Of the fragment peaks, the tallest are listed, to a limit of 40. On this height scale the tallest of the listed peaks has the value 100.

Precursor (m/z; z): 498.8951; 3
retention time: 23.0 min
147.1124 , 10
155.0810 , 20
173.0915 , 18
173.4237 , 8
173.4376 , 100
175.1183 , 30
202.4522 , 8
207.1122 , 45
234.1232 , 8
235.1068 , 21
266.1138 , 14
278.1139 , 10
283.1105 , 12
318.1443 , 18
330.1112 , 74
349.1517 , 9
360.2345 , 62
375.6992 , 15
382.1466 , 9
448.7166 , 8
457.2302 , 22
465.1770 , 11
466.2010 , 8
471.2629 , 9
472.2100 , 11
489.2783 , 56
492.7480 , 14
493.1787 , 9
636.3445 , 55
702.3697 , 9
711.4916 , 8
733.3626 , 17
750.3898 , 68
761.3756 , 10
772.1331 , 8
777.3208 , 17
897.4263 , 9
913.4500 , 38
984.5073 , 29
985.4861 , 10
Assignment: EAM[Oxidation]YAYNFEGKR [99%]
Mods: oxidation on M3
Elemental formula: C66H95N17O21S
Calculated mass: 1493.6609 Da
Mass error: +1.7 ppm
Matched intensity: 63%
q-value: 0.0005
Observed mass: 1493.663 Da
Order not fixed by the main ion series: E1-Y4, G10-K11
Fragment assignments: a2 173.0915, y1 175.1183, int(YA-CO) 207.1122, int(YA) 235.1068, int(YN) 278.1139, b3-H2O 330.1112, int(AYN) 349.1517, y3 360.2345, y6 2+ 375.6992, y7-NH3 2+ 448.7166, y7 2+ 457.2302, y4-H2O 471.2629, y4 489.2783, y8 2+ 492.7480, b4-H2O 493.1787, y5 636.3445, y6-NH3 733.3626, y6 750.3898, y7 913.4500

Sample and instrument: Species: Clostridioides difficile 630. The sample: strain: 630; material: cell lysate; extract: RNA-bait pull-down eluate (streptavidin beads). Digestion protease: trypsin. Fragmentation was carried out by HCD, with Orbitrap Fusion as the instrument.